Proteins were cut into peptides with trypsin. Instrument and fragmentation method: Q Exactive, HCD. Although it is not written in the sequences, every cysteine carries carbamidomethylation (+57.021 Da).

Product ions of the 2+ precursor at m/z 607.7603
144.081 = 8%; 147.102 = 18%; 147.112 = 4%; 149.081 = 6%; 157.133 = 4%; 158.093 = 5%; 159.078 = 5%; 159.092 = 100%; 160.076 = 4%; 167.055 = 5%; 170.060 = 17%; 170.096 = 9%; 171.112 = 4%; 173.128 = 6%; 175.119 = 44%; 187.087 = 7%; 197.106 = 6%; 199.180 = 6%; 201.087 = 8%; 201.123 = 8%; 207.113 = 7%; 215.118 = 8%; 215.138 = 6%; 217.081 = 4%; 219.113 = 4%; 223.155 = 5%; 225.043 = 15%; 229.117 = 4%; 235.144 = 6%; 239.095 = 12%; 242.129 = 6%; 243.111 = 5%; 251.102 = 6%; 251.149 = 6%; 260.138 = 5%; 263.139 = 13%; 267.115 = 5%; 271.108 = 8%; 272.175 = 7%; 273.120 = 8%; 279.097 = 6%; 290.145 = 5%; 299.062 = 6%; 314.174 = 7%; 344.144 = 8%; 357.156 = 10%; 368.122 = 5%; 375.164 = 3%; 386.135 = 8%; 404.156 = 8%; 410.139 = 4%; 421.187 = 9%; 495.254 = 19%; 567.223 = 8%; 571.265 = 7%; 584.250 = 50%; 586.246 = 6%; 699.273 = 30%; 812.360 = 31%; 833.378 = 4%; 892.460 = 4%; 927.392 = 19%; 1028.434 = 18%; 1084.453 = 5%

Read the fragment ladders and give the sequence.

For precursor m/z 607.7603 and charge 2+: neutral mass 1213.506 Da.

The y series goes from the C-terminus, and its starting value is water plus a proton (19.018):
y1 175.119: +156.101 = R
y2 290.145: +115.026 = D
y3 421.187: +131.042 = M
y4 584.250: +163.063 = Y
y5 699.273: +115.023 = D
y6 812.360: +113.087 = L/I
y7 927.392: +115.032 = D
y8 1028.434: +101.042 = T
From the last y ion to the intact peptide (MH+): 186.08 = W

The spectrum matches WTDIDYMDR, whose calculated mass is 1213.507 Da. The mass differences alone cannot distinguish L from I.

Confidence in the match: almost certain
Assigned peaks:
- 159.092: imm(W)
- 584.250: y4+
- 175.119: y1+
- 812.360: y6+
- 699.273: y5+
- 927.392: y7+
- 1028.434: y8+
- 421.187: y3+
- 273.120: y2-NH3+
- 344.144: DID internal
- 567.223: y4-NH3+
- 404.156: y3-NH3+
- 201.123: DI-CO internal
- 251.102: DY-CO internal
- 279.097: DY internal
- 260.138: a2+
- 290.145: y2+
- 158.093: y1-NH3+
- 410.139: DYM internal
- 217.081: TD internal
- 229.117: DI internal
- 375.164: a3+